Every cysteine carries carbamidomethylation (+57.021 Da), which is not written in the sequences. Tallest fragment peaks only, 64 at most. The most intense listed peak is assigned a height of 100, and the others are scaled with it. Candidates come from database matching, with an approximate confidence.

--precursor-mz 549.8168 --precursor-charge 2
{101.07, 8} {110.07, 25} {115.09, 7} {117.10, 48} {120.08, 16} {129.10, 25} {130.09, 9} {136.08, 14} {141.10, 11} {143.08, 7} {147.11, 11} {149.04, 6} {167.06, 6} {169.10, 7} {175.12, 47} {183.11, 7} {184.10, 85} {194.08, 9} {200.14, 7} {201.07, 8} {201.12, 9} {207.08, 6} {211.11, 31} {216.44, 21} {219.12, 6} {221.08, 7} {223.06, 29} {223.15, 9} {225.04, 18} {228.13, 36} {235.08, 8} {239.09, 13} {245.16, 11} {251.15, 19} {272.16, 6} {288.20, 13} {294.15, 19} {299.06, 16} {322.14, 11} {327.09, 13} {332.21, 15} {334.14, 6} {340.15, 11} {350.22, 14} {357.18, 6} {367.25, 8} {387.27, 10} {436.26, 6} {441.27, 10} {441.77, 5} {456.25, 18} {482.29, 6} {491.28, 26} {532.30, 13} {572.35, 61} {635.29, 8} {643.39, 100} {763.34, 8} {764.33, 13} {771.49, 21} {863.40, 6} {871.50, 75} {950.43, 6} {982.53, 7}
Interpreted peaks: imm(Q) = 101.07; y1 = 175.12; a2 = 200.14; b2-NH3 = 211.11; b2 = 228.13; y2 = 288.20; int K(succ)AG = 357.18; y3 = 387.27; y7²⁺ = 436.26; b3 = 456.25; y5 = 572.35; y6 = 643.39; y7 = 871.50; y8-NH3 = 982.53
Ranking:
  VQK(succ)AGQVIR | 99%
Modifications: succinylation on K3 | Elemental formula: C47H83N15O15 | Monoisotopic mass: 1097.6193 Da | Mass error: -0.2 ppm | Explained intensity: 38% | Backbone bonds with an ion: 6 of 8 | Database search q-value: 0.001 | Measured neutral mass: 1097.619 Da | Order taken from the database: V1-Q2, G5-Q6

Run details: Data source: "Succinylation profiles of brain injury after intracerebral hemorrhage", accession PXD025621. Origin (species): Mus musculus. The study asks how lysine succinylation of brain proteins changes after intracerebral hemorrhage in mice. Hemorrhage was induced by collagenase injection into the left striatum, with saline-injected sham controls. Brain tissue was taken 3 days later for label-free quantitative succinylproteomics, with three biological replicates per group. For digestion, trypsin was used. Peptides were fragmented with HCD and the spectra were recorded on Q Exactive HF.